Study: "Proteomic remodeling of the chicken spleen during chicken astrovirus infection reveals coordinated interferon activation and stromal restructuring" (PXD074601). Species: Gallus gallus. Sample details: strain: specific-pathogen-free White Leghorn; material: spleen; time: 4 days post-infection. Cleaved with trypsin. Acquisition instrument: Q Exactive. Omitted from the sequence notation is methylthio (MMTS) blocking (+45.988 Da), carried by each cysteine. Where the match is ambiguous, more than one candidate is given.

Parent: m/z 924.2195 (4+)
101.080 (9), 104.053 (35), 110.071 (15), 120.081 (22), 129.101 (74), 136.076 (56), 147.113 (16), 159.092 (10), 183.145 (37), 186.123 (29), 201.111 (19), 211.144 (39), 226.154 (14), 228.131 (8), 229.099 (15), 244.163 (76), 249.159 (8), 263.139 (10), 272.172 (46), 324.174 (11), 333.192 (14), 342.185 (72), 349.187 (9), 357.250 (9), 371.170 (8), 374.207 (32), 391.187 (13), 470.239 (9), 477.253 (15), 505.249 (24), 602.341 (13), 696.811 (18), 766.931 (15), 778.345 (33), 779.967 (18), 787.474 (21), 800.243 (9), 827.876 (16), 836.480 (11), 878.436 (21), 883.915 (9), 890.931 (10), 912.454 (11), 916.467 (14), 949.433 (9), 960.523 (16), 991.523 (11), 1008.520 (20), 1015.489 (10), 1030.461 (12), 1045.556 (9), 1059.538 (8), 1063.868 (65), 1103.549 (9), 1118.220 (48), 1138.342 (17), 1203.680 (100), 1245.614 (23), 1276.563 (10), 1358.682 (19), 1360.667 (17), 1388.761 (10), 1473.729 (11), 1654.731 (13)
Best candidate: MPIYPSWVGADHADDLQYVFGKPFATPLGYLPK
Est. probability: 90%
Calculated monoisotopic mass: 3692.8378 Da
Precursor mass error: +3.0 ppm
Matched intensity: 63%
Backbone bonds with an ion: 11 of 32
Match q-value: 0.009
Protein's organism: Gallus gallus
Order taken from the database: M1-P2, P5-V8, G9-Y18, V19-K22, P23-F24, A25-T26, P27-Y30
What each peak is:
y11+: 1203.680
y2+: 244.163
y1-H2O+: 129.101
b3+: 342.185
y29+++: 1063.868
imm Y: 136.076
y30+++: 1118.220
int PI: 211.144
imm M: 104.053
int PIY: 374.207
int GK: 186.123
b4+: 505.249
imm F: 120.081
y7+: 787.474
y25++: 1360.667
y1+: 147.113
imm H: 110.071
a4+: 477.253
b2+: 229.099
y2-H2O+: 226.154
int FGK: 333.192
y11++: 602.341
b18++: 1030.461
b24+++: 912.454
b3-H2O+: 324.174
imm W: 159.092
int YV: 263.139
int PSWV: 470.239
y3+: 357.250
int PSW: 371.170